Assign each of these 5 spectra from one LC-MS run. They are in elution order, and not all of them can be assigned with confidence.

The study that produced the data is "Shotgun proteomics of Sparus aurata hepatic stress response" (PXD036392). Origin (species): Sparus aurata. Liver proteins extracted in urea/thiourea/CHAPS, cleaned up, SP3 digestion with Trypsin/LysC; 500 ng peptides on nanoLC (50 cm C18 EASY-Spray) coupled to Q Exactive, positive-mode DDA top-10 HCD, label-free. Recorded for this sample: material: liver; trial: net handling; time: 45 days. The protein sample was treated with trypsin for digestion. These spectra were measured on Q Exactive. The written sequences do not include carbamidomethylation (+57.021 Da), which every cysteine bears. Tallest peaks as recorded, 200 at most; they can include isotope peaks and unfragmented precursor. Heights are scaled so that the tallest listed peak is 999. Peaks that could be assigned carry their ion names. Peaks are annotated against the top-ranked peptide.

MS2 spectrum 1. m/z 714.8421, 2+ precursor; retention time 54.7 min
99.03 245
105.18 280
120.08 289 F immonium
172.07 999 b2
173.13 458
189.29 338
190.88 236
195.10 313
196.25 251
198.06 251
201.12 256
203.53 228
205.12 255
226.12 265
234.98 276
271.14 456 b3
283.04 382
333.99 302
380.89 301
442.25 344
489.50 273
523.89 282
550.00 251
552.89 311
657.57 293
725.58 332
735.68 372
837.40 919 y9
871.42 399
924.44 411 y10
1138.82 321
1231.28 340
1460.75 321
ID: GNVFSSPGSGGSTFK - 90%

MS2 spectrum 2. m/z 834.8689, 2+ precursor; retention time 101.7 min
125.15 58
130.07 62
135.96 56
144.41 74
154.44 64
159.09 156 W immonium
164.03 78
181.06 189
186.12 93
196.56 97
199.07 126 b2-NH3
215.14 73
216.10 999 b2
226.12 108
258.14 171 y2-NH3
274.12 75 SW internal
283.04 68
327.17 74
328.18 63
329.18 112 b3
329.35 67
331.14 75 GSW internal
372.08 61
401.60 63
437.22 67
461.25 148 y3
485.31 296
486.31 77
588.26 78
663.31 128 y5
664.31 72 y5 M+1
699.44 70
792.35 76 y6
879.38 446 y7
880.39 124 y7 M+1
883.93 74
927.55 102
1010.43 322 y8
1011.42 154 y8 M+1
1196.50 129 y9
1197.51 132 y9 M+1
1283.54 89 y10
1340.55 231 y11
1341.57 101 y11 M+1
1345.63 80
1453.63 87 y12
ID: SQLGSWMSESDWQK - 99%

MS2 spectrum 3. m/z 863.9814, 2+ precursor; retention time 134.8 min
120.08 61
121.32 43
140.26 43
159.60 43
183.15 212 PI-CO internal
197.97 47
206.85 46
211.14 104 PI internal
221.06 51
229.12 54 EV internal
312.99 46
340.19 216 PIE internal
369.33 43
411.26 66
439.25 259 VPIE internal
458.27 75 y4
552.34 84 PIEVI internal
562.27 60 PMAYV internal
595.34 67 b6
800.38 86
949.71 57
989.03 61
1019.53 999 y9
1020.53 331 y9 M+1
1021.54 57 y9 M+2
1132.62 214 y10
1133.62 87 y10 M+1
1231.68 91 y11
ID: GVPIEVIPMAYVPVSR - 90%

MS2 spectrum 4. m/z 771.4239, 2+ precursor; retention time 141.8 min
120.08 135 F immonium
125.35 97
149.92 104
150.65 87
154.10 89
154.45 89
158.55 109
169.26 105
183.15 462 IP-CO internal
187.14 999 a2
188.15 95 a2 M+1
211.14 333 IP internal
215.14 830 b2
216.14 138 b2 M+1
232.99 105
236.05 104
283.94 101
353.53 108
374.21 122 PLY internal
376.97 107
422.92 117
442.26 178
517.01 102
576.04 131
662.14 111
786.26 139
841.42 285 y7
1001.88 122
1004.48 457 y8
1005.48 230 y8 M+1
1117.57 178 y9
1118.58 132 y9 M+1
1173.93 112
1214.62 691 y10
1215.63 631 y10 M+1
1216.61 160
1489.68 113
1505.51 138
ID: TIIPLYTMVTFSR - 90%

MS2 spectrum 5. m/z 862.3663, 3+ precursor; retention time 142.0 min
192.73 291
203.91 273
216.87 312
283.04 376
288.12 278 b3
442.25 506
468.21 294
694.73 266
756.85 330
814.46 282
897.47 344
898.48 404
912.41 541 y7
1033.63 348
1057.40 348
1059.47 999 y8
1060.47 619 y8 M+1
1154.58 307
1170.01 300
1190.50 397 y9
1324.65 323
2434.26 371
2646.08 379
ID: SAEESCNQLTQFMFSFCQQSR - 60%; other - 40%